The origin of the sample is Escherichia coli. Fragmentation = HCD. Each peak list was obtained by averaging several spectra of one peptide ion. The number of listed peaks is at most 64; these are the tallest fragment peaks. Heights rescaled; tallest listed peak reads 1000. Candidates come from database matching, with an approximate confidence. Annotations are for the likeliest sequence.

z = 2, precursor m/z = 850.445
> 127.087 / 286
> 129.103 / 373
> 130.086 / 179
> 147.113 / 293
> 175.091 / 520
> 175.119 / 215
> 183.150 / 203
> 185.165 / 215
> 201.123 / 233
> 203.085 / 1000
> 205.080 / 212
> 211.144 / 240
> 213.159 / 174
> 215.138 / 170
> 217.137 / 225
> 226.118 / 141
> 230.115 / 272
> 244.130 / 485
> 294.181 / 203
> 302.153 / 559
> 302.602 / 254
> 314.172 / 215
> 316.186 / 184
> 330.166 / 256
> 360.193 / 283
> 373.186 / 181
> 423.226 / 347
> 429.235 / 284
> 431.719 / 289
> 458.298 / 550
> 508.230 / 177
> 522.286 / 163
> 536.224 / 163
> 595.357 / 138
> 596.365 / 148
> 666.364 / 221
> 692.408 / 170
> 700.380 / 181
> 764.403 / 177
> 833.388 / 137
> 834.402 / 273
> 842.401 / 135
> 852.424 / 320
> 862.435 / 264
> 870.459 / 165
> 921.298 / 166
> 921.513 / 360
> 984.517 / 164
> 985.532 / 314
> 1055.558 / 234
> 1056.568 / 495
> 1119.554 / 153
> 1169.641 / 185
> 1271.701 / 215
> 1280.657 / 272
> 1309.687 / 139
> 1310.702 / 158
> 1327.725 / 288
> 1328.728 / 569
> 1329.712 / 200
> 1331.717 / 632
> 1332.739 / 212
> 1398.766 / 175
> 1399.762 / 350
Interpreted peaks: y1+ = 147.113; y4+ = 458.298; y5+ = 595.357; y7+ = 870.459; y8+ = 985.532; y9+ = 1056.568; y10+ = 1169.641; y12+ = 1327.725; y13+ = 1398.766; b2+ = 203.085; b3+ = 302.153; b4+ = 373.186; y1-H2O+ = 129.103; y1-NH3+ = 130.086; y12-H2O+ = 1309.687; y12-NH3+ = 1310.702; a2+ = 175.091; internal-AGT = 230.115
Top candidate: AMVAGTLAN[Deamidated]FQHPTLK
Confidence in the match: 0.99
Close rivals: nothing close
Modifications: deamidation on N9
Elemental formula: C76H122N20O22S
Monoisotopic mass: 1698.8763 Da
Source protein: Iron-sulfur cluster carrier protein (mrp, P0AF08)
Position in protein: 15-30